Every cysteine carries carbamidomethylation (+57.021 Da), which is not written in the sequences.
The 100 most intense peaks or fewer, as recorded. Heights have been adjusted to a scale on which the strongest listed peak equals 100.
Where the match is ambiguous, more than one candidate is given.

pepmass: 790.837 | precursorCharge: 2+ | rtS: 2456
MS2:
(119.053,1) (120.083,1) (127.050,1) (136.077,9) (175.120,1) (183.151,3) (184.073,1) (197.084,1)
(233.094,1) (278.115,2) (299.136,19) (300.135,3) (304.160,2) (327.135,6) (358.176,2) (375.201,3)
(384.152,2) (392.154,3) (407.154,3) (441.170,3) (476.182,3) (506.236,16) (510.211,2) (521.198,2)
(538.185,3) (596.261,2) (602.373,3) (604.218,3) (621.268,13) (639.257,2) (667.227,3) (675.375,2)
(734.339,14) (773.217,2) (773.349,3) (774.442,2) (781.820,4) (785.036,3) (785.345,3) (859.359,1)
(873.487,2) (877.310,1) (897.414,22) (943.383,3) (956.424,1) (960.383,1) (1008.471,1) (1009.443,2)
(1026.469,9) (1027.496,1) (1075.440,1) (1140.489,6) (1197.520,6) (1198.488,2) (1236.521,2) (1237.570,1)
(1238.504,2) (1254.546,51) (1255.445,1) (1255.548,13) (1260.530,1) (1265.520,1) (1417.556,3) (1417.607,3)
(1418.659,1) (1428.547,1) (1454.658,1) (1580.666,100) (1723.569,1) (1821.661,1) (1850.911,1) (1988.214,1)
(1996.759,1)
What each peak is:
175.120 y1 +R
304.160 y2 +E
375.201 y3 +A
506.236 y4 +M
621.268 y5 +D
734.339 y6 +I
897.414 y7 +Y
1026.469 y8 +E
1140.489 y9 +N
1197.520 y10 +G
1254.546 y11 +G
1417.607 y12 +Y
327.135 b2 +YY
384.152 b3 +G
441.170 b4 +G
1075.440 b9
358.176 y3-NH3
1009.443 y8-NH3
1236.521 y11-H2O
538.185 b5-NH3
667.227 b6-NH3
943.383 b8-NH3
299.136 a2
781.820 parent-H2O++
1580.666 parent
278.115 int YGG
392.154 int YGGN
407.154 int NEY
136.077 Imm-Y
1255.548 y11 iso1
Candidates: {"YYGGNEYIDMAER": "99%"}
Elemental formula: C69H97N17O24S
Calculated mass: 1579.6613 Da
Backbone bonds with an ion: 12 of 12
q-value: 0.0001
Measured neutral mass: 1579.659 Da
Order not fixed by the main ion series: none

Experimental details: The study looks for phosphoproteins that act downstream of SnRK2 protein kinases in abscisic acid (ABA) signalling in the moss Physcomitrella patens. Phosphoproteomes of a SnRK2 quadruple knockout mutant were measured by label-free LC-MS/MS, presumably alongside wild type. Sample conditions: organism: Physcomitrella patens. The proteins were cleaved with trypsin. Spectra were acquired on TripleTOF 5600.